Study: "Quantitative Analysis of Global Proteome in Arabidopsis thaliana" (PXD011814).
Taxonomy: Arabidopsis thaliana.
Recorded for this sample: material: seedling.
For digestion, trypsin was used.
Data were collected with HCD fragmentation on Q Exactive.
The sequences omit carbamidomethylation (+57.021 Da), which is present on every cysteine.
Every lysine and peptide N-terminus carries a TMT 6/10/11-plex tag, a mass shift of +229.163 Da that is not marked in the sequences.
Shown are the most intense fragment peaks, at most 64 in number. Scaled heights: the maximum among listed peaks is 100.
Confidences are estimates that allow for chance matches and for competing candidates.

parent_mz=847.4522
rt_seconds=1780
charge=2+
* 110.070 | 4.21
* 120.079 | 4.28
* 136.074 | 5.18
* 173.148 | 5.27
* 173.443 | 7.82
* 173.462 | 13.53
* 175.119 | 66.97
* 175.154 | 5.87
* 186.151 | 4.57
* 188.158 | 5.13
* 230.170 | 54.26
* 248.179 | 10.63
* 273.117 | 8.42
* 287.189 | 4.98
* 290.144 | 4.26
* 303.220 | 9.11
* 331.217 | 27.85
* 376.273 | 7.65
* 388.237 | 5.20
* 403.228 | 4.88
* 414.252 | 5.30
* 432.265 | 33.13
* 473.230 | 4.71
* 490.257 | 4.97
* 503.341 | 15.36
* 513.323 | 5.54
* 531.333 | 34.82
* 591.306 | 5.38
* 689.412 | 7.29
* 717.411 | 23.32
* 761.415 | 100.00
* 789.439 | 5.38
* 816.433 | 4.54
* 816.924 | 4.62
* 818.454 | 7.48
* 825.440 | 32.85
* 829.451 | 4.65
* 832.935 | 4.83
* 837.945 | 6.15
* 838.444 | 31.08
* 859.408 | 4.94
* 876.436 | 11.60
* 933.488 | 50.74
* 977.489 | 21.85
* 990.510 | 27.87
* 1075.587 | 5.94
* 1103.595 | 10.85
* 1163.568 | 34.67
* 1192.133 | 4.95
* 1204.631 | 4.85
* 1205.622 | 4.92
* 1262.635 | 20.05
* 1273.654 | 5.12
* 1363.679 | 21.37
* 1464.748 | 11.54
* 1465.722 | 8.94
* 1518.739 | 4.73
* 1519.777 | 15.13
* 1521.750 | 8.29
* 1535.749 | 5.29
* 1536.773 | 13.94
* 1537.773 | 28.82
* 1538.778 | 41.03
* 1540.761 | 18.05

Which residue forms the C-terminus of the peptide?
Arginine [R].

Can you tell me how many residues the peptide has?
13 residues in total.

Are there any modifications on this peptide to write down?
No modification to report.

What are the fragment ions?
175.12 y1, 230.17 whole tag, 273.12 y2-NH3, 290.14 y2, 303.22 a1, 331.22 b1, 403.23 y3, 414.25 b2-H2O, 432.27 b2, 473.23 y4-NH3, 490.26 y4, 503.34 a3, 513.32 b3-H2O, 531.33 b3, 591.31 y5, 689.41 a4, 717.41 b4, 761.42 y7, 818.45 b5, 838.44 prec-H2O^2, 859.41 y8-NH3, 876.44 y8, 933.49 b6, 977.49 y9, 990.51 b7, 1103.60 b8, 1163.57 y10, 1204.63 b9, 1262.64 y11, 1273.65 b10-H2O, 1363.68 y12, 1519.78 b12

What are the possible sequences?
1. TTVWTDGLTSLDR 99%

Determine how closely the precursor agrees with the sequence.
The calculated m/z comes out at 847.4516, for an error of +0.8 ppm.

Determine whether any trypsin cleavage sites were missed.
None.

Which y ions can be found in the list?
y1, y2, y3, y4, y5, y7, y8, y9, y10, y11 and y12.

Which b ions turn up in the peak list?
b1, b2, b3, b4, b5, b6, b7, b8, b9 and b12.